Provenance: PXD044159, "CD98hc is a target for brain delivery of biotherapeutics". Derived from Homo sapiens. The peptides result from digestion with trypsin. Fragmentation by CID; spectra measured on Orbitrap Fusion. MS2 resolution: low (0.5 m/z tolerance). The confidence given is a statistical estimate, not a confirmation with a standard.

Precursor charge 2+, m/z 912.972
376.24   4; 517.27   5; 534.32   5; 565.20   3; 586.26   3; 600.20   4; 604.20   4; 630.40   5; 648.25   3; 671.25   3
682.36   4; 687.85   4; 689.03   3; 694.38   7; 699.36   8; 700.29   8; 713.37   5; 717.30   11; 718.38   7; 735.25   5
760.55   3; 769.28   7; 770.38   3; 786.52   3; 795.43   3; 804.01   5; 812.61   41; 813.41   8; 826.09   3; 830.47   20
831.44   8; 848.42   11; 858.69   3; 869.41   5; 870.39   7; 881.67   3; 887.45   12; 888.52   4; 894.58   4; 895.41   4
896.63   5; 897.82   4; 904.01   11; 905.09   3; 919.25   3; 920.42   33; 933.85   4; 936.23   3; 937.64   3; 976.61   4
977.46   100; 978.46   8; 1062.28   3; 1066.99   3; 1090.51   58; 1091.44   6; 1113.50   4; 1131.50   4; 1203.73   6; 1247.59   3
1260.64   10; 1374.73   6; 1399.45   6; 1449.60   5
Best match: TVSYNGILGPEC(+57.02)GTK(+229.16) - 0.99
Modified residues: carbamidomethylation on C12 and a TMT 6/10/11-plex tag on K15
Calculated monoisotopic mass: 1823.9290 Da
Bond coverage: 10 of 14
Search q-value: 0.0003
Taxon: Homo sapiens
Marked peaks:
376.24 → y1
534.32 → y3
694.38 → y4
920.42 → y6
977.46 → y7
1090.51 → y8
1203.73 → y9
1260.64 → y10
1374.73 → y11
687.85 → y11^2+
812.61 → y13^2+
565.20 → b5
735.25 → b7
848.42 → b8
1131.50 → b11
1449.60 → b14
517.27 → y3-NH3
604.20 → b6-H2O
717.30 → b7-H2O
830.47 → b8-H2O
887.45 → b9-H2O
1113.50 → b11-H2O
904.01 → parent-H2O^2+
978.46 → y7 isotope
1091.44 → y8 isotope